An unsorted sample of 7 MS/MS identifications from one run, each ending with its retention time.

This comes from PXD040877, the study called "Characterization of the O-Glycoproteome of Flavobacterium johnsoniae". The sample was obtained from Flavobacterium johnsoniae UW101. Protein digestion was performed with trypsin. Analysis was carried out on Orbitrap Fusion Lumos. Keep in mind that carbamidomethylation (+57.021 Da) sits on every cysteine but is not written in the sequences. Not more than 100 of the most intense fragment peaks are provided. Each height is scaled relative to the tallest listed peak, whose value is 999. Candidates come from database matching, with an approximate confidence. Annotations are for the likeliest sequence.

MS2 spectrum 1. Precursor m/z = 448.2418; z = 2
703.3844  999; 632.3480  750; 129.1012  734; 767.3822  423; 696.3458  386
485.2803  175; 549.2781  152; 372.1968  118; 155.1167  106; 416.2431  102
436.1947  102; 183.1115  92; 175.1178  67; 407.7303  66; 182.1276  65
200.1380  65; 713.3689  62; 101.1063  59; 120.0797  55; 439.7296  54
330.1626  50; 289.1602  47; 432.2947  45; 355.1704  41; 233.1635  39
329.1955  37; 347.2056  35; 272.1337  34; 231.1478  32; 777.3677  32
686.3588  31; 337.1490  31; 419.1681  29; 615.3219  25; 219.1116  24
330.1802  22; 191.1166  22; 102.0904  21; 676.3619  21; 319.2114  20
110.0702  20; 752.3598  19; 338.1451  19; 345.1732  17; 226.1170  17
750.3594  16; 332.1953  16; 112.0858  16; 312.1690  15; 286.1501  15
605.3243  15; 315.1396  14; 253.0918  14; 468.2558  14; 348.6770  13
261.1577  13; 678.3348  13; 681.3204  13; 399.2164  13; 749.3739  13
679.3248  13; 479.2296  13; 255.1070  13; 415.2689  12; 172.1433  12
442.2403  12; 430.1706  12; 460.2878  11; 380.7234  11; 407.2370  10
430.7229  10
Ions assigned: 175.1178 (y1+ +R); 289.1602 (y2+ +N); 436.1947 (y3+ +M(ox)); 549.2781 (y4+ +I); 696.3458 (y5+ +F); 348.6770 (y5++); 767.3822 (y6+ +A); 200.1380 (b2+ +KA); 347.2056 (b3+ +F); 460.2878 (b4+ +I); 272.1337 (y2-NH3+); 372.1968 (y3-CH4SO+); 419.1681 (y3-NH3+); 485.2803 (y4-CH4SO+); 632.3480 (y5-CH4SO+); 679.3248 (y5-NH3+); 703.3844 (y6-CH4SO+); 750.3594 (y6-NH3+); 182.1276 (b2-H2O+); 183.1115 (b2-NH3+); 329.1955 (b3-H2O+); 330.1802 (b3-NH3+); 101.1063 (a1+); 172.1433 (a2+); 319.2114 (a3+); 432.2947 (a4+); 416.2431 (precursor-CH4SO++); 439.7296 (precursor-NH3++); 332.1953 (internal AFI); 479.2296 (internal AFIM(ox)); 112.0858 (imm. R-NH3); 120.0797 (imm. F)
Suggested sequence: KAFIM(ox)NR
Confidence: secure, 99%
Also possible: -
Eluted at 19.4 min

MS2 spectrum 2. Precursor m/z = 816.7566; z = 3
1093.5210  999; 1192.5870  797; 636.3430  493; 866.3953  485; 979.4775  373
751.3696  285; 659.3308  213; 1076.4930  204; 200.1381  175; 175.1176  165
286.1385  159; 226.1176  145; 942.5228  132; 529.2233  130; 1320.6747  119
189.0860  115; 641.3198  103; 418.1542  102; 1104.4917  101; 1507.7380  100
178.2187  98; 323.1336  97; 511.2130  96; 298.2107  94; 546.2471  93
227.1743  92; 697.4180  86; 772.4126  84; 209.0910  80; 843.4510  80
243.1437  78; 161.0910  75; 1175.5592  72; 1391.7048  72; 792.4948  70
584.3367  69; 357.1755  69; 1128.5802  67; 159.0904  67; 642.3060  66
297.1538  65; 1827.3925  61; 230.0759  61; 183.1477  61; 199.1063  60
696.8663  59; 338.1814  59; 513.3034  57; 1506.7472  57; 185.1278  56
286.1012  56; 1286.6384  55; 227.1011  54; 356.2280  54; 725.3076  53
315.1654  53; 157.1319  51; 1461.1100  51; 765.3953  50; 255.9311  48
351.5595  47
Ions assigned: 175.1176 (y1+ +R); 338.1814 (y2+ +Y); 636.3430 (y5+ +NAL); 751.3696 (y6+ +D); 866.3953 (y7+ +D); 979.4775 (y8+ +I); 1093.5210 (y9+ +N); 1192.5870 (y10+ +V); 1320.6747 (y11+ +K); 1391.7048 (y12+ +A); 1506.7472 (y13+ +D); 189.0860 (b2+ +TS); 418.1542 (b4+ +DN); 546.2471 (b5+ +K); 659.3308 (b6+ +I); 772.4126 (b7+ +L); 843.4510 (b8+ +A); 942.5228 (b9+ +V); 1128.5802 (b11+ +DA); 1076.4930 (y9-NH3+); 1175.5592 (y10-NH3+); 286.1012 (b3-H2O+); 529.2233 (b5-NH3+); 641.3198 (b6-H2O+); 642.3060 (b6-NH3+); 161.0910 (a2+); 157.1319 (internal LA-CO); 185.1278 (internal LA); 200.1381 (internal AK); 227.1743 (internal IL); 230.0759 (internal DN); 243.1437 (internal NK); 286.1385 (internal AVD); 298.2107 (internal ILA); 315.1654 (internal DAK); 356.2280 (internal NKI); 357.1755 (internal AVDA); 1507.7380 (y13+ isotope)
Suggested sequence: TSDNKILAVDAKVNIDDNALYR
Confidence: secure, 99%
Also possible: -
Eluted at 32.8 min

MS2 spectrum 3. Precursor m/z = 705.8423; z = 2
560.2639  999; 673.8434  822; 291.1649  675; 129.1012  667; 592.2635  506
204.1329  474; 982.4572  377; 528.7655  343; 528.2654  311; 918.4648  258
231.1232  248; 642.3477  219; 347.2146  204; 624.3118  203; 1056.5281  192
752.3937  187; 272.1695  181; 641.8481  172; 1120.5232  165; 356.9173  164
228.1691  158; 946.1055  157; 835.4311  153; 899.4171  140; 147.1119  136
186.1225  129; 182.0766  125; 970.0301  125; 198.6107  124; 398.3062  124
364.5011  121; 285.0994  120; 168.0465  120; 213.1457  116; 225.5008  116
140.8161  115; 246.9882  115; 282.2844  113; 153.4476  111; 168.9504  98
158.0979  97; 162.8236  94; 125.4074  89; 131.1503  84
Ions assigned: 147.1119 (y1+ +K); 204.1329 (y2+ +G); 291.1649 (y3+ +S); 752.3937 (y7+); 899.4171 (y8+ +M(ox)); 592.2635 (y10++ +HM(ox)); 228.1691 (b2+ +VK); 1120.5232 (b9+); 129.1012 (y1-H2O+); 186.1225 (y2-H2O+); 835.4311 (y8-CH4SO+); 982.4572 (y9-CH4SO+); 560.2639 (y10-CH4SO++); 347.2146 (b3-H2O+); 1056.5281 (b9-CH4SO+); 673.8434 (precursor-CH4SO++)
Suggested sequence: VKHM(ox)M(ox)FTNVSGK
Confidence: secure, 99%
Also possible: -
Eluted at 18.6 min

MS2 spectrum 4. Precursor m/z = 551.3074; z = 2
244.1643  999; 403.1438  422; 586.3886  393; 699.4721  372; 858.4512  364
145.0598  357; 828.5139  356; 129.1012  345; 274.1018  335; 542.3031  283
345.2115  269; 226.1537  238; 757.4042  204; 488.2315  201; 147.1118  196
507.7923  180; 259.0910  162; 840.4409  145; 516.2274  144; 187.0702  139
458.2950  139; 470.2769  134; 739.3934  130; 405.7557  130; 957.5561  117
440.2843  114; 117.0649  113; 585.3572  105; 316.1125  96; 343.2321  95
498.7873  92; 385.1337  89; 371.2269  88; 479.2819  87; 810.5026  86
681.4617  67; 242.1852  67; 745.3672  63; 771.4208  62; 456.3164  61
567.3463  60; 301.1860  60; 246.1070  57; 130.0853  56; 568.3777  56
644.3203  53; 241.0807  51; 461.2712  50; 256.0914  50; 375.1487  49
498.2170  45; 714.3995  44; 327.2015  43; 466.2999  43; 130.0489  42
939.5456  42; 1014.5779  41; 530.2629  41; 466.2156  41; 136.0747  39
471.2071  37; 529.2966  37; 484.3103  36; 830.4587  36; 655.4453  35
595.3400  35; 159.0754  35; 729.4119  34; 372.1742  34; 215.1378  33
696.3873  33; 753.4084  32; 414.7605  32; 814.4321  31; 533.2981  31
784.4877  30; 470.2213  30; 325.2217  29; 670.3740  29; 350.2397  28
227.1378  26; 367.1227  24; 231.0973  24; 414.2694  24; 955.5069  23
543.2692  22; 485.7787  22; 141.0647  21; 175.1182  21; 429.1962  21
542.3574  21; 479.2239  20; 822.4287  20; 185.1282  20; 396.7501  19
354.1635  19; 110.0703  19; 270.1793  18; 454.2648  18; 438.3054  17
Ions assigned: 147.1118 (y1+ +K); 244.1643 (y2+ +P); 345.2115 (y3+ +T); 458.2950 (y4+ +L); 586.3886 (y5+ +K); 699.4721 (y6+ +I); 350.2397 (y6++); 828.5139 (y7+ +E); 414.7605 (y7++); 957.5561 (y8+ +E); 479.2819 (y8++); 1014.5779 (y9+ +G); 507.7923 (y9++); 145.0598 (b2+ +SG); 274.1018 (b3+ +E); 403.1438 (b4+ +E); 516.2274 (b5+ +I); 644.3203 (b6+ +K); 757.4042 (b7+ +L); 858.4512 (b8+ +T); 955.5069 (b9+ +P); 129.1012 (y1-H2O+); 130.0853 (y1-NH3+); 226.1537 (y2-H2O+); 227.1378 (y2-NH3+); 327.2015 (y3-H2O+); 440.2843 (y4-H2O+); 568.3777 (y5-H2O+); 681.4617 (y6-H2O+); 810.5026 (y7-H2O+); 405.7557 (y7-H2O++); 939.5456 (y8-H2O+); 470.2769 (y8-H2O++); 498.7873 (y9-H2O++); 256.0914 (b3-H2O+); 385.1337 (b4-H2O+); 498.2170 (b5-H2O+); 739.3934 (b7-H2O+); 840.4409 (b8-H2O+); 117.0649 (a2+); 246.1070 (a3+); 375.1487 (a4+); 488.2315 (a5+); 729.4119 (a7+); 830.4587 (a8+); 542.3031 (precursor-H2O++); 159.0754 (internal GE-CO); 187.0702 (internal GE); 215.1378 (internal LT); 231.0973 (internal EE-CO); 241.0807 (internal EE-H2O); 242.1852 (internal IK); 259.0910 (internal EE); 316.1125 (internal GEE); 325.2217 (internal KLT-H2O); 343.2321 (internal KLT); 354.1635 (internal EEI-H2O); 371.2269 (internal EIK); 372.1742 (internal EEI); 429.1962 (internal GEEI); 456.3164 (internal IKLT); 484.3103 (internal EIKL)
Suggested sequence: SGEEIKLTPK
Confidence: secure, 99%
Also possible: -
Eluted at 23.2 min

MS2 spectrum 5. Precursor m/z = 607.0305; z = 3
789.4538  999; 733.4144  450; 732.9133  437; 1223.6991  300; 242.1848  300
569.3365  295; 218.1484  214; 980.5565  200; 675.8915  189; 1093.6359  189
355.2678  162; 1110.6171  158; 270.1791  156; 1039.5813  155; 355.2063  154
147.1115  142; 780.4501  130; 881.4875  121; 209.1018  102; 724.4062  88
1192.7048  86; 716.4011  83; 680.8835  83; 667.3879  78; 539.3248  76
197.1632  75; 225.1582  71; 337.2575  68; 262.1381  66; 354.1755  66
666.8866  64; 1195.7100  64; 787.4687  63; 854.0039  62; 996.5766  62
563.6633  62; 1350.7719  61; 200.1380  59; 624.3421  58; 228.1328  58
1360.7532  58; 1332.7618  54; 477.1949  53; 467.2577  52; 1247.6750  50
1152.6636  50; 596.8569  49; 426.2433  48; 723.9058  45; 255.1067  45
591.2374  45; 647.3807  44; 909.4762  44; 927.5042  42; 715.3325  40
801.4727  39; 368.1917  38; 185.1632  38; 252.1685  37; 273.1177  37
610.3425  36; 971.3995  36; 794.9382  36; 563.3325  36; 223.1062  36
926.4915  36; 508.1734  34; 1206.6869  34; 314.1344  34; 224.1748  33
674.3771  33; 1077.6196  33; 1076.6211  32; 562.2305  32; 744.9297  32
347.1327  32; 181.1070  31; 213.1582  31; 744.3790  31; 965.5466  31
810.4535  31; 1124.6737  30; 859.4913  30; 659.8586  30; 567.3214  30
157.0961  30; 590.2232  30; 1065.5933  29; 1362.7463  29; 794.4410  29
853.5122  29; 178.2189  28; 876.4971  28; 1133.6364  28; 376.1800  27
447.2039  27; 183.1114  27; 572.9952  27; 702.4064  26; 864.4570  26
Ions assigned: 147.1115 (y1+ +K); 218.1484 (y2+ +A); 355.2063 (y3+ +H); 426.2433 (y4+ +A); 539.3248 (y5+ +I); 810.4535 (y7+ +RD); 881.4875 (y8+ +A); 980.5565 (y9+ +V); 1093.6359 (y10+ +I); 1192.7048 (y11+ +V); 596.8569 (y11++); 647.3807 (y12++ +T); 1350.7719 (y13+ +G); 675.8915 (y13++); 732.9133 (y14++ +N); 789.4538 (y15++ +L); 569.3365 (y16+++ +K); 242.1848 (b2+ +LK); 355.2678 (b3+ +L); 801.4727 (b15++); 200.1380 (y2-H2O+); 864.4570 (y8-NH3+); 1076.6211 (y10-NH3+); 1332.7618 (y13-H2O+); 666.8866 (y13-H2O++); 723.9058 (y14-H2O++); 724.4062 (y14-NH3++); 780.4501 (y15-H2O++); 224.1748 (b2-H2O+); 225.1582 (b2-NH3+); 337.2575 (b3-H2O+); 181.1070 (internal AH-CO); 185.1632 (internal VI-CO); 209.1018 (internal AH); 213.1582 (internal VI); 228.1328 (internal LN); 255.1067 (internal NGT-H2O); 273.1177 (internal NGT); 667.3879 (y13-H2O++ isotope); 733.4144 (y14++ isotope); 1077.6196 (y10-NH3+ isotope)
Suggested sequence: LKLNGTVIVARDIAHAK
Confidence: secure, 99%
Also possible: -
Eluted at 27.2 min

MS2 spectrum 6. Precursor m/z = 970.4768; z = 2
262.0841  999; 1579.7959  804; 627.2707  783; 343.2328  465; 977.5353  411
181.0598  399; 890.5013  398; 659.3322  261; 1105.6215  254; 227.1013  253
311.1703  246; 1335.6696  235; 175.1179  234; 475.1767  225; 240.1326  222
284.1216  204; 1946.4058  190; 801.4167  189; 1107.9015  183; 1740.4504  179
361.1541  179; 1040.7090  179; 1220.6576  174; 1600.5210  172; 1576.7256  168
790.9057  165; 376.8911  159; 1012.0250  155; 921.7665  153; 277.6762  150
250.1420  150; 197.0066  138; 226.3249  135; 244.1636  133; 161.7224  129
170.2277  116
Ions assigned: 175.1179 (y1+ +R); 890.5013 (y8+); 977.5353 (y9+ +S); 1105.6215 (y10+ +K); 1220.6576 (y11+ +D); 1335.6696 (y12+ +D); 1579.7959 (y14+ +PF); 262.0841 (b2+ +NM(ox)); 361.1541 (b3+ +V); 659.3322 (y12-H2O++); 475.1767 (internal PFDD)
Suggested sequence: NM(ox)VPFDDKSPFITSGIR
Confidence: secure, 99%
Also possible: -
Eluted at 34.1 min

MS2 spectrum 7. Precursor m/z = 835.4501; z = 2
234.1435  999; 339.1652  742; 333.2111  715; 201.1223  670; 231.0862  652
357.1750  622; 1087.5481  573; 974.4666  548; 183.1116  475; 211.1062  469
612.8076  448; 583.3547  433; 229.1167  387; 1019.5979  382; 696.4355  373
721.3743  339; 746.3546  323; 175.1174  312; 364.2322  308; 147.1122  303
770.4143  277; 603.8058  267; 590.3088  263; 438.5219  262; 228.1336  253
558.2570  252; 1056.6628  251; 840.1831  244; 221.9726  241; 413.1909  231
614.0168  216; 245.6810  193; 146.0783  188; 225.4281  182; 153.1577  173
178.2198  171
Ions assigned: 147.1122 (y1+ +K); 234.1435 (y2+ +S); 333.2111 (y3+ +V); 583.3547 (y5+ +HL); 696.4355 (y6+ +I); 1019.5979 (y9+ +SHV); 229.1167 (b2+ +EV); 357.1750 (b3+ +Q); 974.4666 (b8+); 1087.5481 (b9+ +I); 612.8076 (b10++ +H); 211.1062 (b2-H2O+); 339.1652 (b3-H2O+); 603.8058 (b10-H2O++); 201.1223 (a2+); 228.1336 (internal VQ); 364.2322 (internal IHL)
Suggested sequence: EVQFFSHVIHLVSK
Confidence: secure, 99%
Also possible: -
Eluted at 35.2 min